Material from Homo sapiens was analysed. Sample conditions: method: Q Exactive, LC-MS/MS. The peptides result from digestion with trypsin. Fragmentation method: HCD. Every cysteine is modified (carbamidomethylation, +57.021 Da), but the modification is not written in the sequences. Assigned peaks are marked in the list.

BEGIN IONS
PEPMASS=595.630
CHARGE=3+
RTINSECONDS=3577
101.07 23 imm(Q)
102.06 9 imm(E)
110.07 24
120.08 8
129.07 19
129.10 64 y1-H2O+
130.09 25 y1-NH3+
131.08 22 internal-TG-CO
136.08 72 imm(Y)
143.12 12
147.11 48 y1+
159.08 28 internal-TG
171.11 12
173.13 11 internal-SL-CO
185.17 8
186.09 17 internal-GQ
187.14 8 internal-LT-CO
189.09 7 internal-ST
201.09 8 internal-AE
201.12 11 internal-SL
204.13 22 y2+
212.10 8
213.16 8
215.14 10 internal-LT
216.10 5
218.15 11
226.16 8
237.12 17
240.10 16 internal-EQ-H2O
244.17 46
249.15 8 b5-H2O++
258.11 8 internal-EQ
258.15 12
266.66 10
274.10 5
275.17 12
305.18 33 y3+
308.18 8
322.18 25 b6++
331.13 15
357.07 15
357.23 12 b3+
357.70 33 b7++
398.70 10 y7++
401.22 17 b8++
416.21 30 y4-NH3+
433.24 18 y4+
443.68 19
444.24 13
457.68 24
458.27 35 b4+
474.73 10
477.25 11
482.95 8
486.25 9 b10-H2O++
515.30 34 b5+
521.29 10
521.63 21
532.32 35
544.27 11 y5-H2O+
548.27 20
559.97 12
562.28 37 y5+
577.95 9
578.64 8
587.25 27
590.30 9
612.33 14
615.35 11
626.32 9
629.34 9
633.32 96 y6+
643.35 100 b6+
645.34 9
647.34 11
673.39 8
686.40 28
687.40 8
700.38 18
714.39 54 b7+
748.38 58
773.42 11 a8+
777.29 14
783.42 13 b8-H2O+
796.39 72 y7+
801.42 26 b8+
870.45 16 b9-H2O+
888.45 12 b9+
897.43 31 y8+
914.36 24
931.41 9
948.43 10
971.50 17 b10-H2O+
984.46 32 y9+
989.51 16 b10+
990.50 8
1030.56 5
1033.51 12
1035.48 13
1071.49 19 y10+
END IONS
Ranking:
  RSLTGQASSTYAEQTGK (very strong)
Modified residues: none
Molecular formula: C73H121N23O29
Calculated mass: 1783.8701 Da
Intensity explained: 62%
Bond coverage: 14 of 16
Protein: Acyl-CoA dehydrogenase family member 10 (ACAD10, Q6JQN1)
Protein positions: 568-584
Species: Homo sapiens